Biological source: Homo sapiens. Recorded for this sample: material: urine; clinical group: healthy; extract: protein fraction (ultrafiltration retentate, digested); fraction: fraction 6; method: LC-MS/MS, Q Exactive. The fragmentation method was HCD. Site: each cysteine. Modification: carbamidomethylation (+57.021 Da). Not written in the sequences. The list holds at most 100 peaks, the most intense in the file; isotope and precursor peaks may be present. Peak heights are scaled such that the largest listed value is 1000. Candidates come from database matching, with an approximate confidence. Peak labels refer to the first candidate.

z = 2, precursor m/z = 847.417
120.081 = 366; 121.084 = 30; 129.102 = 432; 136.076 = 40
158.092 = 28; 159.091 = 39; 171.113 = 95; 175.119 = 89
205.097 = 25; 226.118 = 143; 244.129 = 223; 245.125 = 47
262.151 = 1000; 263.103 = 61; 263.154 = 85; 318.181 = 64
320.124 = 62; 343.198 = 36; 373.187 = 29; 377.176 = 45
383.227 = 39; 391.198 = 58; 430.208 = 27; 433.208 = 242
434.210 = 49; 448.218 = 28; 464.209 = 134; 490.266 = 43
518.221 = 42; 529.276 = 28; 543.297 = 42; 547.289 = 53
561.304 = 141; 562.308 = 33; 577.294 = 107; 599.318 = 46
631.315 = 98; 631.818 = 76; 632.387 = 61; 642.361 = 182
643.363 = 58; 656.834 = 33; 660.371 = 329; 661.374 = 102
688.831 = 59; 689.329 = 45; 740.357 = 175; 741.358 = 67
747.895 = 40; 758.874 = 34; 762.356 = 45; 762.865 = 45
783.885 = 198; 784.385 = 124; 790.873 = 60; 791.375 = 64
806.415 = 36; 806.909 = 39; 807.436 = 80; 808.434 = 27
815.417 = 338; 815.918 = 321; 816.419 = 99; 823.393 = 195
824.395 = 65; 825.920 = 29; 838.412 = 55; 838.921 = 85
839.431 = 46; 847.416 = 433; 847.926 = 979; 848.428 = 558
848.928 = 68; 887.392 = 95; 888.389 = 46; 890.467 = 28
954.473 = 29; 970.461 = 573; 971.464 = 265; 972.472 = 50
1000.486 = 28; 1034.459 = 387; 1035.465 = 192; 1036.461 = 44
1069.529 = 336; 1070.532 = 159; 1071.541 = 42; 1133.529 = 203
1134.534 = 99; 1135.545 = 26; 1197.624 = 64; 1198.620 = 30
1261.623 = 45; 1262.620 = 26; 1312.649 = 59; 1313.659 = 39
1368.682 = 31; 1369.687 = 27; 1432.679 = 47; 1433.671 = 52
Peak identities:
y1 +R 175.12
y2 +S 262.15
y3 +D 377.18
y4 +S 464.21
y5 +L 577.29
y6 +Y 740.36
y7 +M[Oxidation] 887.39
y8 +F 1034.46
y9 +V 1133.53
y10 +K 1261.62
y10^2+ 631.32
y11^2+ +D 688.83
y12^2+ +F 762.36
y13^2+ +G 790.87
b2 +LG 171.11
b3 +F 318.18
b4 +D 433.21
b5 +K 561.30
b6 +V 660.37
b7 +F 807.44
b8 +M[Oxidation] 954.47
b12 1432.68
y1-17 158.09
y2-17 245.13
y7-64 823.39
y8-64 970.46
y9-64 1069.53
y10-64 1197.62
y10-64^2+ 599.32
y11-64 1312.65
y11-64^2+ 656.83
y13-64^2+ 758.87
b5-18 543.30
b6-18 642.36
b12-64 1368.68
precursor-64^2+ 815.42
precursor-18^2+ 838.41
precursor^2+ 847.42
internal-GF 205.10
internal-DK 244.13
internal-FD 263.10
internal-GFD 320.12
internal-DKV 343.20
internal-FDK 391.20
internal-GFDK 448.22
internal-FDKV 490.27
F immonium 120.08
Y immonium 136.08
F immonium isotope 121.08
y2 isotope 263.15
b4 isotope 434.21
b5 isotope 562.31
y10^2+ isotope 631.82
b6-18 isotope 643.36
b6 isotope 661.37
y11^2+ isotope 689.33
y6 isotope 741.36
y12^2+ isotope 762.87
y13^2+ isotope 791.38
b7 isotope 808.43
precursor-64^2+ isotope 815.92
precursor-64^2+ 2nd isotope 816.42
y7-64 isotope 824.40
y7 isotope 888.39
y8-64 isotope 971.46
y8-64 2nd isotope 972.47
y8 isotope 1035.47
y8 2nd isotope 1036.46
y9-64 isotope 1070.53
y9-64 2nd isotope 1071.54
y9 isotope 1134.53
y9 2nd isotope 1135.55
y10-64 isotope 1198.62
y10 isotope 1262.62
y11-64 isotope 1313.66
b12-64 isotope 1369.69
b12 isotope 1433.67
Leading candidate: LGFDKVFM[Oxidation]YLSDSR (0.99)
PTMs: oxidation on M8
Chemical formula: C77H116N18O23S
Matched intensity: 75%
Bond coverage: 13 of 13
From protein: Uromodulin (UMOD, P07911)
Position in protein: 352-365
Organism: Homo sapiens